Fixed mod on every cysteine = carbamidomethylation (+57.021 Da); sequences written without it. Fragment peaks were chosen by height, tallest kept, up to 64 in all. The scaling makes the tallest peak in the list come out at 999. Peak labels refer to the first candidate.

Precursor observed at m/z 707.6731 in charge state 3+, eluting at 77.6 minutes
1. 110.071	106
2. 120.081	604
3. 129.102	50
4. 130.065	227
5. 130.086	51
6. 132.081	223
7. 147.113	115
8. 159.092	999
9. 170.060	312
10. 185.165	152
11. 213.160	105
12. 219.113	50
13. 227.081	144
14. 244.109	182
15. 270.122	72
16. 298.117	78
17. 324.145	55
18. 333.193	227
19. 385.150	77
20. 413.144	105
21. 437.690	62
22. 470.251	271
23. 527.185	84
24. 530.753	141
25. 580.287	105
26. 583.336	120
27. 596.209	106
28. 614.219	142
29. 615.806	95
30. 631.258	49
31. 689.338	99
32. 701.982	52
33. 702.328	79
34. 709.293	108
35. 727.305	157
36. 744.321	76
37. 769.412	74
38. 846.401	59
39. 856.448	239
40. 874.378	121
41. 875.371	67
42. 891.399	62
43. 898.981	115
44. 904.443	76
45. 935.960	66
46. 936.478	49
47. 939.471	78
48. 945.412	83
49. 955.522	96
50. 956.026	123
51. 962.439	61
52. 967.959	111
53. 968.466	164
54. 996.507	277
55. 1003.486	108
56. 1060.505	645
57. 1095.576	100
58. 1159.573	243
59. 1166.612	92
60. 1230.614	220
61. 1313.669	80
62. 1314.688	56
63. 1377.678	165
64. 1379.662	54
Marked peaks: 110.071 = imm(H), 120.081 = imm(F), 129.102 = y1-18, 130.086 = y1-17, 147.113 = y1, 159.092 = imm(W), 219.113 = int FA, 244.109 = b2, 324.145 = int HW, 333.193 = y2, 470.251 = y3, 527.185 = b5-17, 530.753 = y8^2, 580.287 = y9^2, 583.336 = y4, 614.219 = b6-17, 615.806 = y10^2, 631.258 = b6, 689.338 = y11^2, 727.305 = b7-17, 744.321 = b7, 769.412 = y5, 856.448 = y6, 874.378 = b8-17, 891.399 = b8, 935.960 = y17-64^2, 945.412 = b9-17, 962.439 = b9, 967.959 = y17^2, 968.466 = y17^2 13C, 996.507 = y8-64, 1003.486 = y7, 1060.505 = y8, 1095.576 = y9-64, 1159.573 = y9, 1166.612 = y10-64, 1230.614 = y10, 1377.678 = y11
Top candidate: WGADNSLFAVGM[Oxidation]SWLHWK - confident, 99%
PTMs: oxidation on M12; Molecular formula: C100H137N25O25S; Theoretical neutral mass: 2119.9938 Da; Precursor error: +1.7 ppm; Matched intensity: 71%; Bonds covered: 14 of 17; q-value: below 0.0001

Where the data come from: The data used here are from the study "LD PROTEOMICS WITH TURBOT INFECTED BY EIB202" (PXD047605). Biological source: Scophthalmus maximus. Sample conditions: material: liver lipid droplets; time: 48 hours post-injection; treatment: PBS injection (control). enzyme=trypsin. The instrument in this experiment was Q Exactive HF; ions were fragmented by HCD.